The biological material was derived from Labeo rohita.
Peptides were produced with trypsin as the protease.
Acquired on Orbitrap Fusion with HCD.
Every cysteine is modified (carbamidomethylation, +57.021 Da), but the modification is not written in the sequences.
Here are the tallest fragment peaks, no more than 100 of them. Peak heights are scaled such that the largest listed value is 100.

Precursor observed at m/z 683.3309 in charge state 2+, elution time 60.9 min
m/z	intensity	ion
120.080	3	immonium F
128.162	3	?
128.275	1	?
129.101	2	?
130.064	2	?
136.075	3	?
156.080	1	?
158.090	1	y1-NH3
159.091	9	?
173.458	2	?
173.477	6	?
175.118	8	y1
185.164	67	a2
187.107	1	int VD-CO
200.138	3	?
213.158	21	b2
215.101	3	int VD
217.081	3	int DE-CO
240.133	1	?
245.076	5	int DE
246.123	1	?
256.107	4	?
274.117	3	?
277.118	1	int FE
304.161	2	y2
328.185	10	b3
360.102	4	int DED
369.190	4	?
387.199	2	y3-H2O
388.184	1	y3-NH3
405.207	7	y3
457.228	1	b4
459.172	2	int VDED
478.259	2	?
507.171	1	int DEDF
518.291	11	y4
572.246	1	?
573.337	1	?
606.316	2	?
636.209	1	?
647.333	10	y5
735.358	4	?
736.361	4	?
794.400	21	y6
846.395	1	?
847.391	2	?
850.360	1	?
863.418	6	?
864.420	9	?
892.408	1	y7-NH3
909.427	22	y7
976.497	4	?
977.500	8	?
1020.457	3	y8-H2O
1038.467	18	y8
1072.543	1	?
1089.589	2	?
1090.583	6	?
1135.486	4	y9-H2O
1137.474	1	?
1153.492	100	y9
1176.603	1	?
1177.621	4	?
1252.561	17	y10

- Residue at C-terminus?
  Residue: arginine (R).

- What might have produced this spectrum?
  1. IVDEDFELTER | very high
Further peaks fit a co-eluting peptide: WSLLQEQTTTR (2+, m/z 681.85): 274.12 (b2) | 478.26 (y4) | 606.32 (y5) | 735.36 (y6) | 863.42 (y7) | 976.50 (y8) | 1089.59 (y9)